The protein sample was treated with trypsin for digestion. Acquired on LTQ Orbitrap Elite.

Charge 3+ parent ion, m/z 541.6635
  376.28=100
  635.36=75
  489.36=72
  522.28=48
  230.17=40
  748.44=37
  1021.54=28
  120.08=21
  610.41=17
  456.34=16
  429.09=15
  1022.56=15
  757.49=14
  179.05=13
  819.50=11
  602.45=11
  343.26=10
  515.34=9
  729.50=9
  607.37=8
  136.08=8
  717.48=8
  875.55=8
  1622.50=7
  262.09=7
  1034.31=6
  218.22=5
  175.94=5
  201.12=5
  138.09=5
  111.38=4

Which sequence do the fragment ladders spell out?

The precursor at m/z 541.6635 with charge 3+ has a neutral mass of 1621.969 Da.

y series from the C-terminal end, starting value H2O + H+ (19.018):
y1 376.28: +357.26 = K(+229.16)
y2 489.36: +113.08 = L/I
y3 602.45: +113.09 = L/I
y4 717.48: +115.03 = D
y6 875.55: +158.07 = a gap (could be A + S, or G + T, in either order)
From the last y ion up to MH+: 747.43 = a gap, not read here

Start at 1.007 (a proton) and follow the b series from the N-terminus:
b2 522.28: +521.27 = a gap (could be E + Y, after taking off the terminal +229.16, in either order)
b3 635.36: +113.08 = L/I
b4 748.44: +113.08 = L/I
b 1021.54: +273.10 = a gap (could be C(+57.02) + L/I, or S + W, in either order)
Difference between MH+ less water and the last b ion: 583.43 = a gap, not read here

Partial sequence: (521.27 Da)LL(158.07 Da)DLLK[TMT6plex]. Leu and Ile weigh the same, so both are written L.

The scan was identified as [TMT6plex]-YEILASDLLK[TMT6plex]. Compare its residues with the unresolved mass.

- [TMT6plex]-YE: calculated 521.269, observed 521.27
- AS: calculated 158.069, observed 158.07
Whole peptide: calculated 1621.970 Da, measured 1621.969.

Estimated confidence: very high
Marked peaks:
* 136.08 = Imm-Y
* 230.17 = whole tag
* 376.28 = y1
* 489.36 = y2
* 522.28 = b2
* 602.45 = y3
* 607.37 = a3
* 635.36 = b3
* 717.48 = y4
* 748.44 = b4
* 875.55 = y6
* 1021.54 = b7